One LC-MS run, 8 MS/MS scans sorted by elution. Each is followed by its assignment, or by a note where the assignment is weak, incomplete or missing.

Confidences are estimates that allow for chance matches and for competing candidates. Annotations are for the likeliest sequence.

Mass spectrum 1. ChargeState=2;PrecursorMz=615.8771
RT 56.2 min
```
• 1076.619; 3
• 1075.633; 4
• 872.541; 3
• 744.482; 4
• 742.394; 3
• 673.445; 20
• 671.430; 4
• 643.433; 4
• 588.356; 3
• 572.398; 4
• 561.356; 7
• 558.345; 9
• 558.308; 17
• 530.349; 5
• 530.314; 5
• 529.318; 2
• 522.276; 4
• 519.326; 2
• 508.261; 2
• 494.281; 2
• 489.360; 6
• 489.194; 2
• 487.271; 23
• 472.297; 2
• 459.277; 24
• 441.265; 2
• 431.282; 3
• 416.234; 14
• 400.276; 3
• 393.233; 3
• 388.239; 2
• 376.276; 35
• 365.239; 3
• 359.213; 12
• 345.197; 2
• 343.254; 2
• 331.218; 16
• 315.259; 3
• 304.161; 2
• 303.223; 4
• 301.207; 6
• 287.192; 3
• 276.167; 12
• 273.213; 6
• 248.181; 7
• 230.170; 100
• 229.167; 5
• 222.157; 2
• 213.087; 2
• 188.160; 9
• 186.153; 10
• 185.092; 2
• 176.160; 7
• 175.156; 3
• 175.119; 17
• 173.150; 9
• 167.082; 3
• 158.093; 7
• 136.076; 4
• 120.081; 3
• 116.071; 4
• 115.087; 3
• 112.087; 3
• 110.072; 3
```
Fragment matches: cleaved tag 230.170; y1 376.276; a3 459.277; b3 487.271; y4 673.445; b4 558.308; a1 331.218; b2 416.234; b1 359.213; y2 489.360; a4 530.314; y5 744.482; b6 742.394; y7 872.541; a2 388.239
Proposed sequence: (tmt)-EGAAPSLK(tmt)
Probability: 80%
Other contenders: something else (confidence 20%)

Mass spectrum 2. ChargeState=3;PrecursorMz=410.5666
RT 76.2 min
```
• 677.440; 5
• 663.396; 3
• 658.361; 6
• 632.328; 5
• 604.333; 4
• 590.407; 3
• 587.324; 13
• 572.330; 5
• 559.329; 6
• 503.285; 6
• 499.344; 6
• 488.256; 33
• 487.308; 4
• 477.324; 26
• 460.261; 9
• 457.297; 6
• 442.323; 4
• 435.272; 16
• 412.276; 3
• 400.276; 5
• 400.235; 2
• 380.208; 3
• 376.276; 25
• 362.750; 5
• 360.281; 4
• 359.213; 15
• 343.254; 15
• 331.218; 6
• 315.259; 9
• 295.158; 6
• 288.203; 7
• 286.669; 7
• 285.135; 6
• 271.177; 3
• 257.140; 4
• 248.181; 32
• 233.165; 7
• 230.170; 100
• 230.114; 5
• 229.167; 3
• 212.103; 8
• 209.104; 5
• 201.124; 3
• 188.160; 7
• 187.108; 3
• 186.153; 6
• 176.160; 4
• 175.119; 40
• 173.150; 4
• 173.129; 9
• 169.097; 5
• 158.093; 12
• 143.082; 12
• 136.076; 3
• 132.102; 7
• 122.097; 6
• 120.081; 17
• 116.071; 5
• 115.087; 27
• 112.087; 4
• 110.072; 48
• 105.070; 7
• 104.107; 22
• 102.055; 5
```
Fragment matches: cleaved tag 230.170; immonium H 110.072; y1 175.119; b2 488.256; immonium F 120.081; y3 435.272; b1 359.213; b3 587.324; y1-NH3 158.093; a2 460.261; y4++ 286.669; y2 288.203; b4 658.361; a1 331.218; a3 559.329; y4 572.330; immonium E 102.055; immonium R-NH3 112.087; y2-NH3 271.177
Proposed sequence: (tmt)-EEVAHFLR
Probability: 98%
Mods: a TMT 6/10/11-plex tag on the N-terminus
Intensity explained: 50%
Backbone bonds with an ion: 7 of 7

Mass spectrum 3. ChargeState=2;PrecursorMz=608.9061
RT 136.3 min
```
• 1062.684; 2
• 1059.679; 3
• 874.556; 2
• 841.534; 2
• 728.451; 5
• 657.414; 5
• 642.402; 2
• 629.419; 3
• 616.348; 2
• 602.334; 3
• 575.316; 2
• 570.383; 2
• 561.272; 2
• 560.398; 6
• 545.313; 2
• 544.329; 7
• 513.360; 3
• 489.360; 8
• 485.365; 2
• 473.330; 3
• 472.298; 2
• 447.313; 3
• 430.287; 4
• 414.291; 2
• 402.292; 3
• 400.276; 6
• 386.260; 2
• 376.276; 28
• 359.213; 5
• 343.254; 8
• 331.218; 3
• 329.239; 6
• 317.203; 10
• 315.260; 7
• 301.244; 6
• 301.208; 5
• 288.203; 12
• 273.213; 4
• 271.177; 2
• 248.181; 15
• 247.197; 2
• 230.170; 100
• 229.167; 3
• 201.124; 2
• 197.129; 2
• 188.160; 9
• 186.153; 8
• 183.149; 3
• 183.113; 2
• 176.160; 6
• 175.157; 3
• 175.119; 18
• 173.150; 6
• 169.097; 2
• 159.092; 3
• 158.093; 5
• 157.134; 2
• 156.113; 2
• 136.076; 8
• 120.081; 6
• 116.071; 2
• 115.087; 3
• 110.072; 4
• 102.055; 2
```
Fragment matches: cleaved tag 230.170; y1 376.276; b1 317.203; y2 489.360; b3 544.329; y3 560.398; b4 657.414; b5 728.451; b2 430.287; a4 629.419; a2 402.292; b6 841.534
Proposed sequence: (tmt)-SINLALK(tmt)
Probability: 85%
Other contenders: something else (confidence 15%)
Mods: a TMT 6/10/11-plex tag on the N-terminus and a TMT 6/10/11-plex tag on K7
Intensity explained: 45%
Backbone bonds with an ion: 6 of 6

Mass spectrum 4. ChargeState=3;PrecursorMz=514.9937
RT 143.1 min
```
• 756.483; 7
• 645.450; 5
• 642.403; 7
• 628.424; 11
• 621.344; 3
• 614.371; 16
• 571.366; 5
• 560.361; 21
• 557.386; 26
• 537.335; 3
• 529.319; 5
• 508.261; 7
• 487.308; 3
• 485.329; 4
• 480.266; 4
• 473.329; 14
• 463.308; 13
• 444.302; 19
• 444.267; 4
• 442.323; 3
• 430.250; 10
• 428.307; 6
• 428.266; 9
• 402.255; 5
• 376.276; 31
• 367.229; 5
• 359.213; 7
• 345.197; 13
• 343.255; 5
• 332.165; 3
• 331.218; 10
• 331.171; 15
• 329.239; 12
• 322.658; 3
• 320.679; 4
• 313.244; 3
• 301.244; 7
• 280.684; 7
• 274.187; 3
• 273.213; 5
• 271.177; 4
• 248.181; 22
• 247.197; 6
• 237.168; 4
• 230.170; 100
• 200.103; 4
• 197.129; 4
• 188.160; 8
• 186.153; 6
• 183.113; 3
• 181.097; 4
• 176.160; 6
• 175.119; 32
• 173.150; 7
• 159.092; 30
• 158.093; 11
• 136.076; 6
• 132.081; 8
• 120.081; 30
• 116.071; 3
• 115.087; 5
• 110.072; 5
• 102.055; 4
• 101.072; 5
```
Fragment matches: cleaved tag 230.170; y1 376.276; b3 557.386; y3 560.361; b2 444.302; y2 463.308; b4 628.424; b1 331.218; y3++ 280.684; b5 756.483; y8+++ 367.229; immonium Q 101.072
Proposed sequence: (tmt)-TLLAQINPSK(tmt)
Probability: 98%
Mods: a TMT 6/10/11-plex tag on the N-terminus and a TMT 6/10/11-plex tag on K10
Intensity explained: 38%
Backbone bonds with an ion: 8 of 9

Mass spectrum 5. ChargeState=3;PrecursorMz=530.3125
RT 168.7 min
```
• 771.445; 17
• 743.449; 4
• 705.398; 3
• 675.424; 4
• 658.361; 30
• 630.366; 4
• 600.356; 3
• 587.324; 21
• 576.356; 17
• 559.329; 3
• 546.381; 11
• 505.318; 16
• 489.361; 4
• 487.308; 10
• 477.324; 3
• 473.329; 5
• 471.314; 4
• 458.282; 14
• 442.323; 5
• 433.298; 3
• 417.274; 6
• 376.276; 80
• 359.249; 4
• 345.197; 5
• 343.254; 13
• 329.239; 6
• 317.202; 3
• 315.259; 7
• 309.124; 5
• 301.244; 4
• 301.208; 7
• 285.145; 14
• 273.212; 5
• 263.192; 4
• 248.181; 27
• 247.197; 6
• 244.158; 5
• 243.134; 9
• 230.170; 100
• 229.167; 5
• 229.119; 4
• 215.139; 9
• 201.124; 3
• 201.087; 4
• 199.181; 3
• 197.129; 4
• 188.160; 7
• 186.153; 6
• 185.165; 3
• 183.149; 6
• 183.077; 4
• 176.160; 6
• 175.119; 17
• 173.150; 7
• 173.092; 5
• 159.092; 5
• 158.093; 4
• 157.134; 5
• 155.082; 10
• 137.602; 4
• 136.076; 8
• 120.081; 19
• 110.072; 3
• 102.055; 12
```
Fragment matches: cleaved tag 230.170; y1 376.276; b4 658.361; b3 587.324; b5 771.445; y3 576.356; y2 505.318; b2 458.282; b1 343.254; immonium E 102.055; y2-H2O 487.308; a1 315.259; y2-H2O++ 244.158; a4 630.366; y1-NH3 359.249; a5 743.449; y4 705.398; a3 559.329
Proposed sequence: (tmt)-IDEALLEAEK(tmt)
Probability: 99%
Mods: a TMT 6/10/11-plex tag on the N-terminus and a TMT 6/10/11-plex tag on K10
Intensity explained: 55%
Backbone bonds with an ion: 9 of 9

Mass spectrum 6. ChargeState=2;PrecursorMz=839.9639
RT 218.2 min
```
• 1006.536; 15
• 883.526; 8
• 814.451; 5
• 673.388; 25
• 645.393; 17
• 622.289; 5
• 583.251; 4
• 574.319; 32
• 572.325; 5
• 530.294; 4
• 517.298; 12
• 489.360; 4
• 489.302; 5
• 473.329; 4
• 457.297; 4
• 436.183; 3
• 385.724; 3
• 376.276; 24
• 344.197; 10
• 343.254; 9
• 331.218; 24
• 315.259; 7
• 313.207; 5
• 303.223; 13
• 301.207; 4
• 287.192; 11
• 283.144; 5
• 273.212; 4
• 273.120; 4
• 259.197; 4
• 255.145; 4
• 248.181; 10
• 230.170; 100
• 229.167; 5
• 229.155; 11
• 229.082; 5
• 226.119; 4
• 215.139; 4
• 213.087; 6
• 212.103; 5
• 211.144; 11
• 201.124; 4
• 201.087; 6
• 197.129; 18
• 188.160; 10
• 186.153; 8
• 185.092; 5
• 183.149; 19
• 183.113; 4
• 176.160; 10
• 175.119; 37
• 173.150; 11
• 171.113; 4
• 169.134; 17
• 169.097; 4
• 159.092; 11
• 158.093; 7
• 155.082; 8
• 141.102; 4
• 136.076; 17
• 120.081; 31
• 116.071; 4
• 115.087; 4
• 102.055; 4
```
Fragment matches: cleaved tag 230.170; y1 175.119; b3 574.319; immonium F 120.081; b4 673.388; b1 331.218; a4 645.393; immonium Y 136.076; y8 1006.536; a1 303.223; b2 517.298; immonium W 159.092; internal PVF 344.197; b6 883.526; y1-NH3 158.093; internal PVFYD 622.289; a2 489.302; y2-NH3 273.120; y4-NH3 583.251; y3-NH3 436.183
Proposed sequence: (tmt)-TWGVPIPVFYDR
Probability: 85%
Other contenders: something else (confidence 15%)
Mods: a TMT 6/10/11-plex tag on the N-terminus
Intensity explained: 55%
Backbone bonds with an ion: 6 of 11

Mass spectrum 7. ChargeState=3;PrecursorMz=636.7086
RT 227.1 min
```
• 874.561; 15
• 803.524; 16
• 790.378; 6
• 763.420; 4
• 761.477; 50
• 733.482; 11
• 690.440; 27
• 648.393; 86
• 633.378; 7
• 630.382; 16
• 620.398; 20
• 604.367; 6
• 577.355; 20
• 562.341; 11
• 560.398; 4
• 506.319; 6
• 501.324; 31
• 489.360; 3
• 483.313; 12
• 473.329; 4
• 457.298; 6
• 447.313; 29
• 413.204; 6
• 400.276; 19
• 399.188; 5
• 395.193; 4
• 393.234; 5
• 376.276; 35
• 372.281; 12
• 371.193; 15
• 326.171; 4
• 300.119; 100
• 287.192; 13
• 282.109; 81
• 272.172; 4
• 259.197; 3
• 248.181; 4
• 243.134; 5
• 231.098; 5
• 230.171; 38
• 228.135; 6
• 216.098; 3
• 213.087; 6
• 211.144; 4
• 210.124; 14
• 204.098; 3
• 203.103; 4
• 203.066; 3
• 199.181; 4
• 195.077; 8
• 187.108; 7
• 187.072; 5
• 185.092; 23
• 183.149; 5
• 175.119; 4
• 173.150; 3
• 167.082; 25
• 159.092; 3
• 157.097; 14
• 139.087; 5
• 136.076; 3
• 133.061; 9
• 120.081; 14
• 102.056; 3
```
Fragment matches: cleaved tag 230.171; y1 376.276; y2 447.313; b4 690.440; b3 577.355; b5 803.524; y3 562.341; y4 633.378; b2 506.319; b1 393.234; immonium E 102.056; immonium Y 136.076
Proposed sequence: (tmt)-YLALLLETEADAK(tmt)
Probability: 95%
Mods: a TMT 6/10/11-plex tag on the N-terminus and a TMT 6/10/11-plex tag on K13
Intensity explained: 22%
Backbone bonds with an ion: 9 of 12

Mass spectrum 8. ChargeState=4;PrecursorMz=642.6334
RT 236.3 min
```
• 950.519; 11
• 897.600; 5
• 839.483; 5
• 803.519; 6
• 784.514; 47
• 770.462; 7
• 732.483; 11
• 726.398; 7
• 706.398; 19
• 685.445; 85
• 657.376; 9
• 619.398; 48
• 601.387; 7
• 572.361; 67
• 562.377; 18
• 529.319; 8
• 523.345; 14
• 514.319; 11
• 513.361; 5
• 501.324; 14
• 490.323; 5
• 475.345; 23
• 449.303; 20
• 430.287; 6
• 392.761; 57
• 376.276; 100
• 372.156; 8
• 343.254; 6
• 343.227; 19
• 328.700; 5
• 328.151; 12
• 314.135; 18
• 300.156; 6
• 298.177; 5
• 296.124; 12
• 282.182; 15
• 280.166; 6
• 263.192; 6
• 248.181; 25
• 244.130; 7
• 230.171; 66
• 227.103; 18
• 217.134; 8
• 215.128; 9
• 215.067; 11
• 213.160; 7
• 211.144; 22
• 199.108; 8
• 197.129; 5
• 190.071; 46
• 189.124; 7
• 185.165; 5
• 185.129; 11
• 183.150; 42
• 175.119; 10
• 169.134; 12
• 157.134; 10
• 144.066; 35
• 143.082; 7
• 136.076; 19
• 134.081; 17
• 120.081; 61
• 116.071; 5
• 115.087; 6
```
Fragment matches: none
Proposed sequence: no peptide assigned

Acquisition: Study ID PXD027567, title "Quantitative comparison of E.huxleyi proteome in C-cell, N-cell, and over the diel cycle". organism=Emiliania huxleyi. Proteins were proteolysed with trypsin. Note that the data were acquired on Q Exactive HF with HCD fragmentation.